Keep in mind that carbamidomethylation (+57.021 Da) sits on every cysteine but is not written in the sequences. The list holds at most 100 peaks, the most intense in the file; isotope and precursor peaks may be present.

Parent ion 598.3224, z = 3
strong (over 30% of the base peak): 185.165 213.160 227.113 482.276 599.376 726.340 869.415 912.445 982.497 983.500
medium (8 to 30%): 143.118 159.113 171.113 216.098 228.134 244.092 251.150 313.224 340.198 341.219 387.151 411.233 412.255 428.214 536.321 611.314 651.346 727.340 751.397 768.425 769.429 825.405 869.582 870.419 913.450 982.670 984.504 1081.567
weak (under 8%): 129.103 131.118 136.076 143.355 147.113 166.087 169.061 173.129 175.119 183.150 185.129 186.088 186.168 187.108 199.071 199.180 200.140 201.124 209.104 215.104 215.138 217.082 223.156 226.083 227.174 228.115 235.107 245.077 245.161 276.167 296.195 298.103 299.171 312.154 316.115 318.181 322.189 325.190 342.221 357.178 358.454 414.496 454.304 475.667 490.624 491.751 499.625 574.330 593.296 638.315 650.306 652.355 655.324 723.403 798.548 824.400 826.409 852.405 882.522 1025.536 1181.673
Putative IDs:
#1 IGGILANELSVDEAALHA - 0.99
Modifications: none
Explained intensity: 43%
Bonds covered: 13 of 17
Neutral mass: 1791.945 Da
Peak annotations:
- a2+, 143.118
- b2+, 171.113
- a3+, 200.140
- y2-H2O+, 209.104
- y2+, 227.113
- y2+ M+1, 228.115
- b3+, 228.134
- int(DEA-H2O), 298.103
- int(LAN), 299.171
- a4+, 313.224
- int(DEA), 316.115
- y3-H2O+, 322.189
- y3+, 340.198
- b4+, 341.219
- b4+ M+1, 342.221
- int(NEL), 357.178
- int(DEAA), 387.151
- y4+, 411.233
- int(ILAN), 412.255
- int(LANE), 428.214
- b5+, 454.304
- y5+, 482.276
- y6+, 611.314
- y7+, 726.340
- y7+ M+1, 727.340
- b8-NH3+, 751.397
- b8+, 768.425
- b8+ M+1, 769.429
- y8+, 825.405
- y8+ M+1, 826.409
- y9+, 912.445
- y9+ M+1, 913.450
- y10+, 1025.536

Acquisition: The sample analysed here came from Homo sapiens. Sample conditions: material: peripheral blood mononuclear cell nuclear extract; treatment: none (nuclear proteome); extract: nuclear extract, FASP digest; method: label-free, SAX fractionation; fraction: SAX pH 4. How were the ions fragmented? By HCD.